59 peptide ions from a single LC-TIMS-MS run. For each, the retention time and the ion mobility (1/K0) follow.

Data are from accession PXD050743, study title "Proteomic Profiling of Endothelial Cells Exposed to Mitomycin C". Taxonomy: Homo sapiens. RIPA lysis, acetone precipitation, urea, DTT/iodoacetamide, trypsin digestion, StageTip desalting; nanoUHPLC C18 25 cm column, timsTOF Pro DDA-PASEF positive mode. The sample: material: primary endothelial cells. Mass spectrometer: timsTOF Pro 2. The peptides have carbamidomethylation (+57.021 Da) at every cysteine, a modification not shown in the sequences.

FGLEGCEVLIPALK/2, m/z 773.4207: 55.9 min, 1/K0 1.061
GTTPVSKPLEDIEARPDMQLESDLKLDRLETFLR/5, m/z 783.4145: 55.6 min, 1/K0 1.000
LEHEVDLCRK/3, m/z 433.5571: 9.8 min, 1/K0 0.750
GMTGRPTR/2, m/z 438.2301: 5.6 min, 1/K0 0.808
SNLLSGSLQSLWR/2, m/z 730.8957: 55.0 min, 1/K0 1.014
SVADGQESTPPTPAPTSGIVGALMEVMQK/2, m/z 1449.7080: 62.6 min, 1/K0 1.424
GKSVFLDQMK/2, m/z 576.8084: 20.0 min, 1/K0 0.929
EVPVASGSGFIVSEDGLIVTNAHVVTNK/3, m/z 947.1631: 50.7 min, 1/K0 1.197
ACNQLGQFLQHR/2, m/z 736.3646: 26.7 min, 1/K0 1.037
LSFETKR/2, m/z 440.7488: 10.9 min, 1/K0 0.805
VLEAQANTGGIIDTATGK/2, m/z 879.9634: 29.2 min, 1/K0 1.107
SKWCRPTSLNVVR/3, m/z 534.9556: 18.2 min, 1/K0 0.822
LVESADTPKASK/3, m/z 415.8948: 10.5 min, 1/K0 0.722
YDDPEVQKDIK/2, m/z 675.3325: 12.1 min, 1/K0 0.963
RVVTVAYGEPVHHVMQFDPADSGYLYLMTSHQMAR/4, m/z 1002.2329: 50.1 min, 1/K0 1.154
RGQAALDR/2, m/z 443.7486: 5.7 min, 1/K0 0.795
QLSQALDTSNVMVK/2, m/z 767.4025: 29.5 min, 1/K0 1.053
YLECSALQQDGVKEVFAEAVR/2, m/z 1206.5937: 46.6 min, 1/K0 1.319
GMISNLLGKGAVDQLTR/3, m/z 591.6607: 45.0 min, 1/K0 0.825
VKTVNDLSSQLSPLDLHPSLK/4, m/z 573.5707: 42.8 min, 1/K0 0.858
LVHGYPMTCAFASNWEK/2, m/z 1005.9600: 38.4 min, 1/K0 1.180
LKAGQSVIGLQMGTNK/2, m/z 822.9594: 25.9 min, 1/K0 1.100
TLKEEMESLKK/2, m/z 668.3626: 14.9 min, 1/K0 0.978
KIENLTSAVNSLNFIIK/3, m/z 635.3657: 54.8 min, 1/K0 0.954
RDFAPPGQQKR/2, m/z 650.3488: 7.5 min, 1/K0 0.946
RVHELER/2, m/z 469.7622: 5.7 min, 1/K0 0.854
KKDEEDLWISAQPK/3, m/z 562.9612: 21.5 min, 1/K0 0.849
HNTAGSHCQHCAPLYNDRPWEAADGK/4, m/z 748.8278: 16.6 min, 1/K0 0.971
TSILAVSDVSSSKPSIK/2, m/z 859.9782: 29.3 min, 1/K0 1.180
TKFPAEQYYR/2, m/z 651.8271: 17.1 min, 1/K0 0.941
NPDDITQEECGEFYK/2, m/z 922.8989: 30.5 min, 1/K0 1.092
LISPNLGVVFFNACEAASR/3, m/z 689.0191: 59.0 min, 1/K0 0.886
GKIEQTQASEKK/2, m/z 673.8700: 5.2 min, 1/K0 0.989
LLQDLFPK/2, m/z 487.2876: 43.2 min, 1/K0 0.837
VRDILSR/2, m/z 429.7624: 11.7 min, 1/K0 0.791
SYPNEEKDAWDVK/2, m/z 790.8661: 17.2 min, 1/K0 1.087
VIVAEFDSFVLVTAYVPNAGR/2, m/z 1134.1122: 61.9 min, 1/K0 1.404
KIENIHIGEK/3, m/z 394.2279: 11.5 min, 1/K0 0.738
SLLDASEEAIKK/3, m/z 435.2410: 25.3 min, 1/K0 0.778
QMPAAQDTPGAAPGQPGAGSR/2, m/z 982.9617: 14.3 min, 1/K0 1.161
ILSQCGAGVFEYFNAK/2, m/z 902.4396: 49.1 min, 1/K0 1.120
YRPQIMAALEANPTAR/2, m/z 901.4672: 34.3 min, 1/K0 1.128
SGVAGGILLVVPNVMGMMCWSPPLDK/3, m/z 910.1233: 64.1 min, 1/K0 0.962
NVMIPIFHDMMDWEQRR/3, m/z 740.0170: 57.3 min, 1/K0 0.943
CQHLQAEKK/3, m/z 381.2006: 0.4 min, 1/K0 0.705
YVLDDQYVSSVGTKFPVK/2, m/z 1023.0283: 40.6 min, 1/K0 1.247
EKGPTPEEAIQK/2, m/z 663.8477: 10.4 min, 1/K0 0.947
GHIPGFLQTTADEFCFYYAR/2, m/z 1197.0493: 55.8 min, 1/K0 1.298
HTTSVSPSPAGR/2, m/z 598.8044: 6.9 min, 1/K0 0.917
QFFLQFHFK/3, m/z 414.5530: 49.4 min, 1/K0 0.754
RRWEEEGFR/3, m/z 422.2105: 11.0 min, 1/K0 0.759
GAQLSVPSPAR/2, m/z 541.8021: 22.8 min, 1/K0 0.877
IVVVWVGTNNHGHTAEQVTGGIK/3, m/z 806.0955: 32.0 min, 1/K0 1.007
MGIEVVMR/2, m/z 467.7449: 31.5 min, 1/K0 0.797
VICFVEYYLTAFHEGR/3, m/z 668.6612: 59.7 min, 1/K0 0.931
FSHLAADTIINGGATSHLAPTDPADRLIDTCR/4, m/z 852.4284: 42.8 min, 1/K0 1.040
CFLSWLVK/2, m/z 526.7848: 55.3 min, 1/K0 0.901
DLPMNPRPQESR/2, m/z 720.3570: 15.1 min, 1/K0 1.005
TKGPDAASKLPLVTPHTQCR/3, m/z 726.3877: 19.0 min, 1/K0 1.004